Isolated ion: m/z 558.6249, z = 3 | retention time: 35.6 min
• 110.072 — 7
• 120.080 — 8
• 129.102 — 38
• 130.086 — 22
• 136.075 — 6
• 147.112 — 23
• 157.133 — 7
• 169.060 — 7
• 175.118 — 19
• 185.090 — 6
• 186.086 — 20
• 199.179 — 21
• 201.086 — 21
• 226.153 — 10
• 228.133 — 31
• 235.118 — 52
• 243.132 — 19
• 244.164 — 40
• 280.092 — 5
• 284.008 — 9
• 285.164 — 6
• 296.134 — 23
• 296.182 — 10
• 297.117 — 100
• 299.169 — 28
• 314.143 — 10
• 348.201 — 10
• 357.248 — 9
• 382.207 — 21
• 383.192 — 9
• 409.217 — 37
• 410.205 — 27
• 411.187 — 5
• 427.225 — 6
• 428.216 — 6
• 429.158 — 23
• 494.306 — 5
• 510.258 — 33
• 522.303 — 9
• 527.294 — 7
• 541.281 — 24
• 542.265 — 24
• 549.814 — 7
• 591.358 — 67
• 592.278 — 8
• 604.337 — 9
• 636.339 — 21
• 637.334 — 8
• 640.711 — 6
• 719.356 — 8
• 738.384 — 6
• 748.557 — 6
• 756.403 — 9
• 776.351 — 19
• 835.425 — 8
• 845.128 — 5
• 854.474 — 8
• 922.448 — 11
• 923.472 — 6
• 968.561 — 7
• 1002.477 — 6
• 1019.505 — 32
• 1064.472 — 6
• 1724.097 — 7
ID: QGQIINPSEDPHLPK selected as M+1, probability 0.90
Modified residues: none; Elemental formula: C73H117N21O24; Theoretical neutral mass: 1671.8580 Da; Species: Homo sapiens; Residues whose order the peaks leave open: Q1-G2, I5-N6, E9-D10
Peak assignments: immonium H at 110.07, y1-H2O at 129.10, y1-NH3 at 130.09, y1 at 147.11, b2-NH3 at 169.06, int. PS at 185.09, b2 at 186.09, y2-H2O at 226.15, int. IN at 228.13, int. PH at 235.12, y2 at 244.16, b3-H2O at 296.13, y5(2+) at 296.18, b3-NH3 at 297.12, int. GQI at 299.17, b3 at 314.14, int. PHL at 348.20, y3 at 357.25, b4-H2O at 409.22, b4-NH3 at 410.21, b4 at 427.23, int. PSED at 429.16, y4 at 494.31, y9(2+) at 510.26, b5-H2O at 522.30, y5 at 591.36, b6-H2O at 636.34, b6-NH3 at 637.33, y7 at 835.43, y8 at 922.45, y9-NH3 at 1002.48, y9 at 1019.51

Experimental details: The material is from Homo sapiens. The peptides result from digestion with trypsin. The experiment used HCD for fragmentation.